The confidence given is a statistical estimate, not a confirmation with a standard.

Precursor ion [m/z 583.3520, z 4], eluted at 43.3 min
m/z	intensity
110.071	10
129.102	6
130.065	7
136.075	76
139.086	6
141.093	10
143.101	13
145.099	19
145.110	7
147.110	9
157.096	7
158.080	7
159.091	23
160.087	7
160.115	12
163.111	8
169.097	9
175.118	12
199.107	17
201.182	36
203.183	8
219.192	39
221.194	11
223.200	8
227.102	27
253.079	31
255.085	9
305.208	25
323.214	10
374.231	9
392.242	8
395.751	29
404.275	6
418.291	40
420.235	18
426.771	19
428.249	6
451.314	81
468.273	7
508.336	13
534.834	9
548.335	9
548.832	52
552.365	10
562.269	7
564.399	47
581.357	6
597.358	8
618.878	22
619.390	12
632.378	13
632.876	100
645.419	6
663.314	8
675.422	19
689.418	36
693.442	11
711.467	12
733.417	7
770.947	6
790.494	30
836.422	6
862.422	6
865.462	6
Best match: [+304.2054]-DK[+304.2054]PFPAIYPELK[+304.2054]
Reliability: very strong
Elemental formula: C90[13C]21H176N23[15N]3O27
Error: -1.1 ppm
Bonds covered: 10 of 11
Organism: Penaeus vannamei
Residues the ladder does not order: P3-F4
Assigned peaks:
451.314  y1
564.399  y2
693.442  y3
790.494  y4
395.751  y4²⁺
420.235  b1
426.771  b2²⁺
548.832  b4²⁺
597.358  b5²⁺
632.876  b6²⁺
689.418  b7²⁺
770.947  b8²⁺
468.273  y5-H2O²⁺
392.242  a1
169.097  int(PA)
199.107  int(PE-CO)
227.102  int(PE)
136.075  Imm-Y

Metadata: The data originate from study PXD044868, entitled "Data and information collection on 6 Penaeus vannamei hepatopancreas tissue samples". Biological source: Penaeus vannamei. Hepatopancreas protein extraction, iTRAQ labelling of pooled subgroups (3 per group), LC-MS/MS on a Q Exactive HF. Recorded for this sample: material: hepatopancreas; treatment: white spot syndrome virus infection; time: 12 h post infection. The digest was prepared with trypsin. The mass spectrometer was Q Exactive HF.